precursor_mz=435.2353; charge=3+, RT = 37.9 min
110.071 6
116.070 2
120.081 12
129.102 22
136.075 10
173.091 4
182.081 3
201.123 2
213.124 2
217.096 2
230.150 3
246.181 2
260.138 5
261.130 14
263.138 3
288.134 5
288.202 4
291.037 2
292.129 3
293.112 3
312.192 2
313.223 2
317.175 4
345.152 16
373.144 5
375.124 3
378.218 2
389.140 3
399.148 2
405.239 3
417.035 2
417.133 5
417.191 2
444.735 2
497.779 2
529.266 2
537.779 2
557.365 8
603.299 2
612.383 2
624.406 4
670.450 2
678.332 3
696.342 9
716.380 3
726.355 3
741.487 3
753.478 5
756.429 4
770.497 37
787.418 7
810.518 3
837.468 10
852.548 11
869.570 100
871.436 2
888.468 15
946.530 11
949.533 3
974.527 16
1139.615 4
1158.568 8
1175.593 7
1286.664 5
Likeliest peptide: KTWTALRHQY
Probability: 99%
Modifications: none; Calculated mass: 1302.6833 Da; Backbone bonds with an ion: 8 of 9; Protein's organism: Homo sapiens; Observed mass: 1302.684 Da; Stretches of unproven order: R7-H8
Annotation: 110.071 Imm-H; 136.075 Imm-Y; 182.081 y_1; 213.124 b_2-NH3; 230.150 b_2; 292.129 y_2-H2O; 293.112 y_2-NH3; 444.735 y_7²⁺; 497.779 b_8²⁺; 529.266 y_8-NH3²⁺; 537.779 y_8²⁺; 603.299 y_4; 716.380 y_5; 787.418 y_6; 871.436 y_7-NH3; 888.468 y_7; 1158.568 y_9-NH3; 1175.593 y_9

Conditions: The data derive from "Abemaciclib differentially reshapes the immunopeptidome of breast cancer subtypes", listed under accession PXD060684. The specimen is from Homo sapiens. Sample details: strain: CAMA-1; material: cell line; health: breast adenocarcinoma (HR+); treatment: abemaciclib. Prep note: protease digestion skipped. The instrument in this experiment was LTQ FT.